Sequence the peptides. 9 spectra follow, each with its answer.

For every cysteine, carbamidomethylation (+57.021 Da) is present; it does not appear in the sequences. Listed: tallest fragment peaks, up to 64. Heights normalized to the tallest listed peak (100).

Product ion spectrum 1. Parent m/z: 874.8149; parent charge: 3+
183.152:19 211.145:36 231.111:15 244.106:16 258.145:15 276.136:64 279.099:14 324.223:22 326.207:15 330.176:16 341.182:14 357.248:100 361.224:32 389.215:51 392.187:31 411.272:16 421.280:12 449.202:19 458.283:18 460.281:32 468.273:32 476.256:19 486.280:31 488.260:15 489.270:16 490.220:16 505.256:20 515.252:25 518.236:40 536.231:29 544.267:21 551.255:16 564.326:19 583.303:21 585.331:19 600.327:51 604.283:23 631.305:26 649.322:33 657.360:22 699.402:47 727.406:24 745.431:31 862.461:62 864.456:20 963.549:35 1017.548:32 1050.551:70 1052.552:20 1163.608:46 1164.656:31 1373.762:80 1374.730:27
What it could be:
1. GAFLVSGIYDLLPILSTYVNEPLK (prob. 0.90)
Modifications: none | Formula: C125H196N26O35 | Theoretical neutral mass: 2621.4356 Da | Precursor mass error: -4.9 ppm | Cleavages seen: 10 of 23
Ions assigned: y3+ +PLK 357.248 | y5+ +NE 600.327 | y6+ +V 699.402 | y7+ +Y 862.461 | y9+ +ST 1050.551 | y10+ +L 1163.608 | y12+ +PI 1373.762 | b3+ +GAF 276.136 | b4+ +L 389.215 | b8+ 745.431 | y4-H2O+ 468.273 | y5-NH3+ 583.303 | b8-H2O+ 727.406 | a4+ 361.224 | internal-LP 211.145 | internal-SGI 258.145 | internal-GIYD 449.202

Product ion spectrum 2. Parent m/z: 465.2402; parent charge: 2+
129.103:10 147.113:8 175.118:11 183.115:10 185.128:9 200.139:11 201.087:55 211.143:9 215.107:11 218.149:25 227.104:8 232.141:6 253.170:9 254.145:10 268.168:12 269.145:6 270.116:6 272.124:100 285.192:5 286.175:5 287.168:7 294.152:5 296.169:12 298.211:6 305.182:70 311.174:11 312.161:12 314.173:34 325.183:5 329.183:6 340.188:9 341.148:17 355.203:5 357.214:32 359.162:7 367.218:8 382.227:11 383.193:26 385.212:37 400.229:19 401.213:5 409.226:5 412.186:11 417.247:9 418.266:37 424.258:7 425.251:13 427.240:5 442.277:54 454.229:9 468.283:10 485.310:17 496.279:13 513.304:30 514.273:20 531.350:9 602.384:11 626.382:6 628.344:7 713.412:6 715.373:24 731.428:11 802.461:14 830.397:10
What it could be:
1. VDSGEPIGR (prob. 0.90)
Modifications: none | Formula: C38H64N12O15 | Theoretical neutral mass: 928.4614 Da | Precursor mass error: +4.8 ppm | Cleavages seen: 7 of 8
Ions assigned: y1+ +R 175.118 | y2+ +G 232.141 | y4+ +PI 442.277 | y6+ +GE 628.344 | y7+ +S 715.373 | y8+ +D 830.397 | b4+ 359.162 | y4-NH3+ 425.251 | b4-H2O+ 341.148

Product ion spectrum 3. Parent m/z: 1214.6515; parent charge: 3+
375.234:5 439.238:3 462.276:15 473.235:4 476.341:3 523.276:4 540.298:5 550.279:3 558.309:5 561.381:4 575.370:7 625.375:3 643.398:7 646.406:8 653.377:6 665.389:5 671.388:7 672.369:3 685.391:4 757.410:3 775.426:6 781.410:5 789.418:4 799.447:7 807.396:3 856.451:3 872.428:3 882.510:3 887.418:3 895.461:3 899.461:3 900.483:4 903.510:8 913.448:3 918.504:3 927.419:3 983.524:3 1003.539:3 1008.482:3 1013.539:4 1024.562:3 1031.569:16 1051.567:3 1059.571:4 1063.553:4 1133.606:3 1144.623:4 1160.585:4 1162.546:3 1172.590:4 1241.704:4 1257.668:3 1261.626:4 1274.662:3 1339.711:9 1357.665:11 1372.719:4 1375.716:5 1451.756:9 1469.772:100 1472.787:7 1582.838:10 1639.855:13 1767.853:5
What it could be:
1. SLTQQLQTTCLTLVSSLQGLPNNIQQEALSLSR (prob. 0.90)
Modifications: only the fixed ones | Formula: C154H265N45O54S | Theoretical neutral mass: 3640.9094 Da | Precursor mass error: +6.4 ppm | Cleavages seen: 11 of 32
Ions assigned: y3+ +LSR 375.234 | y7+ 775.426 | y9+ +QQ 1031.569 | y10+ +I 1144.623 | y12+ +NN 1372.719 | y13+ +P 1469.772 | y14+ +L 1582.838 | y15+ +G 1639.855 | b8+ 900.483 | b11+ +TCL 1274.662 | b12+ +T 1375.716 | y7-H2O+ 757.410 | y9-H2O+ 1013.539 | y13-H2O+ 1451.756 | b7-H2O+ 781.410 | b9-H2O+ 983.524 | b12-H2O+ 1357.665

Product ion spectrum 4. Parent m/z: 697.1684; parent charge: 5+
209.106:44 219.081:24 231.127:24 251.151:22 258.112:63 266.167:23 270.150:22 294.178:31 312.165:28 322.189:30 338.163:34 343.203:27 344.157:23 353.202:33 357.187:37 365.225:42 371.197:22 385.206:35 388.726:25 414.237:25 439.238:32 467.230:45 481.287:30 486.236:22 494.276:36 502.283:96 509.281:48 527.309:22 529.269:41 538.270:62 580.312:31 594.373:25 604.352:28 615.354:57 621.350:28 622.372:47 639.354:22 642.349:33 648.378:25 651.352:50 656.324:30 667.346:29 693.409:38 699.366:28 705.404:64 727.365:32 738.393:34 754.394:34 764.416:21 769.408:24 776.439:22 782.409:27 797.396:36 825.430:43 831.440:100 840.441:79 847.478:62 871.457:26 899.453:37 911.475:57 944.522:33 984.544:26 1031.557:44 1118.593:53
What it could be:
1. KHGSVIM(+15.99)AAVGEAIGKIDDLTGALSSLSELHAFK (prob. 0.90)
Modifications: oxidation on M7 | Formula: C153H253N41O49S | Theoretical neutral mass: 3480.8287 Da | Precursor mass error: -6.6 ppm | Cleavages seen: 13 of 33
Ions assigned: y2+ +FK 294.178 | y3+ +A 365.225 | y4+ +H 502.283 | y5+ +L 615.354 | y7+ +SE 831.440 | y8+ +L 944.522 | y9+ +S 1031.557 | y10+ +S 1118.593 | b5+ 509.281 | b6+ +I 622.372 | b7+ +M(+15.99) 769.408 | b7++ 385.206 | b8+ +A 840.441 | b9+ +A 911.475 | y6-NH3+ 727.365 | b6-H2O+ 604.352 | b7-CH4SO+ 705.404 | b8-CH4SO+ 776.439 | b9-CH4SO+ 847.478 | a5+ 481.287 | a6+ 594.373 | internal-GEA 258.112 | internal-LHA 322.189 | internal-GEAI 371.197 | internal-GKID 414.237 | internal-SELH 467.230

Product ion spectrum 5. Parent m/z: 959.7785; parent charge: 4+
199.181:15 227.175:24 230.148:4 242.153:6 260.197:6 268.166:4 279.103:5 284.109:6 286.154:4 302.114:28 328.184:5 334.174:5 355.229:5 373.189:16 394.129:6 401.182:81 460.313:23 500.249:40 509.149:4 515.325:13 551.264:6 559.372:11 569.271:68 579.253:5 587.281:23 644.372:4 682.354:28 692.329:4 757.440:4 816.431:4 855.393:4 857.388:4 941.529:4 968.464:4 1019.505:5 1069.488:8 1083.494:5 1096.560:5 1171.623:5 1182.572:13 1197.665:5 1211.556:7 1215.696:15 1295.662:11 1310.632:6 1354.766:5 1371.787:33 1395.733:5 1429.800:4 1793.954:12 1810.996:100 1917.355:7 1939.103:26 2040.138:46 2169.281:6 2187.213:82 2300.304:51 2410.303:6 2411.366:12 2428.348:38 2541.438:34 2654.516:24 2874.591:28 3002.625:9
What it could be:
1. ILVDYDDKGYLLQIFTKPVQDRPTLFLEVIQR (prob. 0.90)
Modifications: none | Formula: C179H283N43O50 | Theoretical neutral mass: 3835.0924 Da | Precursor mass error: -2.0 ppm | Cleavages seen: 16 of 31
Ions assigned: y4+ 515.325 | y5+ +E 644.372 | y6+ +L 757.440 | y10+ 1215.696 | y11+ +R 1371.787 | y15+ 1810.996 | y16+ +K 1939.103 | y17+ +T 2040.138 | y18+ +F 2187.213 | y19+ +I 2300.304 | y20+ +Q 2428.348 | y21+ +L 2541.438 | y22+ +L 2654.516 | y24+ +GY 2874.591 | b2+ +IL 227.175 | b9+ 1019.505 | b10+ +Y 1182.572 | b11+ +L 1295.662 | y2-NH3+ 286.154 | y11-NH3+ 1354.766 | y15-NH3+ 1793.954 | y20-H2O+ 2410.303 | y20-NH3+ 2411.366 | b14-H2O++ 816.431 | a2+ 199.181 | internal-TK 230.148 | internal-LVD 328.184 | internal-GYL 334.174 | internal-LLQ 355.229 | internal-DYDD 509.149

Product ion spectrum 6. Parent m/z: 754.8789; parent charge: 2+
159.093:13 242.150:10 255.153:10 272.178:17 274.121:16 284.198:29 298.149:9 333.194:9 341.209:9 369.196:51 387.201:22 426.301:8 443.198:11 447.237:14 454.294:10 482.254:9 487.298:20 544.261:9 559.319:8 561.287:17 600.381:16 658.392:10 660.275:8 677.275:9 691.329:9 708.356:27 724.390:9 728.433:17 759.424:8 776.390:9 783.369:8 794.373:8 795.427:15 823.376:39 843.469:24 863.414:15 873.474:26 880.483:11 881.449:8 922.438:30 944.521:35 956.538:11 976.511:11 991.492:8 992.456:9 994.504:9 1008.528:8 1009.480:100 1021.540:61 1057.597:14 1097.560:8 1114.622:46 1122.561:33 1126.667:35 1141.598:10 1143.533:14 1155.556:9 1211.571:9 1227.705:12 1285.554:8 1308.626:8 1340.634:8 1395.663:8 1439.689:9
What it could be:
1. LSWLSVDFNNWK (prob. 0.99)
Modifications: none | Formula: C72H101N17O19 | Theoretical neutral mass: 1507.7460 Da | Precursor mass error: -1.8 ppm | Cleavages seen: 10 of 11
Ions assigned: y2+ +WK 333.194 | y3+ +N 447.237 | y4+ +N 561.287 | y5+ +F 708.356 | y6+ +D 823.376 | y7+ +V 922.438 | y8+ +S 1009.480 | y9+ +L 1122.561 | y10+ +W 1308.626 | y11+ +S 1395.663 | b3+ +LSW 387.201 | y4-NH3+ 544.261 | y5-NH3+ 691.329 | y8-NH3+ 992.456 | b3-H2O+ 369.196 | imm W 159.093

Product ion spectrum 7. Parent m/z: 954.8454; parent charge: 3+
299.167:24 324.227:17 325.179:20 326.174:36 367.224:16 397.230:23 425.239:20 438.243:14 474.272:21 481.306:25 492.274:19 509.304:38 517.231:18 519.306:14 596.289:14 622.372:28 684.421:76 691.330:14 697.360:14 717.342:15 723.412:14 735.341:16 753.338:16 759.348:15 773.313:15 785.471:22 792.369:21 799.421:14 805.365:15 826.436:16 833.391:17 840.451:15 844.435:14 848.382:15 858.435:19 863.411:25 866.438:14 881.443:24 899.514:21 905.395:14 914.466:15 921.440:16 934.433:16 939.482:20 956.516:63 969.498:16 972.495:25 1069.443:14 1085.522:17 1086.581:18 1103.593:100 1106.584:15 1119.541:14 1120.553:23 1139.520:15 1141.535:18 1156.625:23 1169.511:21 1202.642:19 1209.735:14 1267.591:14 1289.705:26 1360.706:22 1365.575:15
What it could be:
1. AINPLITGTFGAFAGAASVFGNTPLDVIK (prob. 0.90)
Modifications: none | Formula: C133H208N32O38 | Theoretical neutral mass: 2861.5327 Da | Precursor mass error: -6.4 ppm | Cleavages seen: 9 of 28
Ions assigned: y6+ 684.421 | y7+ +T 785.471 | y8+ +N 899.514 | y9+ +G 956.516 | y10+ +F 1103.593 | y12+ +SV 1289.705 | b3+ +AIN 299.167 | b5+ +PL 509.304 | b12+ 1156.625 | y10-NH3+ 1086.581 | b5-NH3+ 492.274 | a5+ 481.306 | internal-PLI 324.227 | internal-PLDV 425.239

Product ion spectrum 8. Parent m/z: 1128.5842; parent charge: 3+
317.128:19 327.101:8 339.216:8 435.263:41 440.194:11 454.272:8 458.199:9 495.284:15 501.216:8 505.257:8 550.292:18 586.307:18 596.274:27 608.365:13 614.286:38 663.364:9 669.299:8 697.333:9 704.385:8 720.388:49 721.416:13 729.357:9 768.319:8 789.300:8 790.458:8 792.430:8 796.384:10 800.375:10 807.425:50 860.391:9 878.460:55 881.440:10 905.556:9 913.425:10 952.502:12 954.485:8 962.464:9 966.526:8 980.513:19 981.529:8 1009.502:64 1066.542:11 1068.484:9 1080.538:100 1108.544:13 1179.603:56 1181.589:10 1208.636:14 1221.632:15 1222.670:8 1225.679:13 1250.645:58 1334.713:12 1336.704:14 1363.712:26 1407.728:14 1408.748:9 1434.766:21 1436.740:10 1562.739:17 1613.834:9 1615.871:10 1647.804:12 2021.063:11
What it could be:
1. GVCPSLPLGVQILSSANQQALAVAMASGLDFIR (prob. 0.90)
Modifications: only the fixed ones | Formula: C148H247N41O45S2 | Theoretical neutral mass: 3382.7741 Da | Precursor mass error: -12.8 ppm | Cleavages seen: 19 of 32
Ions assigned: y3+ +FIR 435.263 | y4+ +D 550.292 | y5+ +L 663.364 | y6+ +G 720.388 | y7+ +S 807.425 | y8+ +A 878.460 | y9+ +M 1009.502 | y9++ 505.257 | y10+ +A 1080.538 | y11+ +V 1179.603 | y12+ +A 1250.645 | y13+ +L 1363.712 | y14+ +A 1434.766 | b3+ +GVC 317.128 | b5+ +PS 501.216 | b6+ +L 614.286 | b9+ +PLG 881.440 | b10+ +V 980.513 | b12+ +QI 1221.632 | b13+ +L 1334.713 | b20+ 2021.063 | b6-H2O+ 596.274 | internal-CPSL 458.199 | internal-PLGVQ 495.284

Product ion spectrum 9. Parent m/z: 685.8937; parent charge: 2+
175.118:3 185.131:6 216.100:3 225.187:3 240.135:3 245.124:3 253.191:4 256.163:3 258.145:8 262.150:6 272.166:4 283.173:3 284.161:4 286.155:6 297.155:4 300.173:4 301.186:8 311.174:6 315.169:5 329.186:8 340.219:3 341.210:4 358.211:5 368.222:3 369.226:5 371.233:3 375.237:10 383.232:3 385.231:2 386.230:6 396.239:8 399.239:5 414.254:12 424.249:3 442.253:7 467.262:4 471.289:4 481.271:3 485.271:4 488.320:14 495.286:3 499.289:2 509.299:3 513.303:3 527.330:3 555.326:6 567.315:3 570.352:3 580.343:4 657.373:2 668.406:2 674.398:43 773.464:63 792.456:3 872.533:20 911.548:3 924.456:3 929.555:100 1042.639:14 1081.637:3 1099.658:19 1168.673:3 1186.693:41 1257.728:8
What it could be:
1. LASGLGVVWIISR (prob. 0.99)
Modifications: none | Formula: C64H107N17O16 | Theoretical neutral mass: 1369.8082 Da | Precursor mass error: -25.7 ppm | Cleavages seen: 12 of 12
Ions assigned: y1+ +R 175.118 | y2+ +S 262.150 | y3+ +I 375.237 | y4+ +I 488.320 | y5+ +W 674.398 | y6+ +V 773.464 | y7+ +V 872.533 | y8+ +G 929.555 | y9+ +L 1042.639 | y10+ +G 1099.658 | y11+ +S 1186.693 | y12+ +A 1257.728 | b2+ +LA 185.131 | b4+ +SG 329.186 | b6+ +LG 499.289 | y2-NH3+ 245.124 | y3-NH3+ 358.211 | y4-NH3+ 471.289 | y5-NH3+ 657.373 | y8-H2O+ 911.548 | y10-H2O+ 1081.637 | y11-H2O+ 1168.673 | b4-H2O+ 311.174 | b5-H2O+ 424.249 | b6-H2O+ 481.271 | b7-H2O+ 580.343 | a4+ 301.186 | internal-ASG 216.100 | internal-SGL-H2O 240.135 | internal-SGL 258.145 | internal-VW 286.155 | internal-VWI 399.239

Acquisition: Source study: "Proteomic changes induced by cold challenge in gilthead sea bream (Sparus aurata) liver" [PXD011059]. The sample material stems from Sparus aurata. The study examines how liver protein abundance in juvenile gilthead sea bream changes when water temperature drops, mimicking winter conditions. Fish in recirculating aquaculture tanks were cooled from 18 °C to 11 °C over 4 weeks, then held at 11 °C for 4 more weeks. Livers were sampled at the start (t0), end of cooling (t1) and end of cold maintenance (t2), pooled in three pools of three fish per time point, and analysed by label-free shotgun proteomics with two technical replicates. The digest was prepared with trypsin. The data come from Q-Tof Ultima.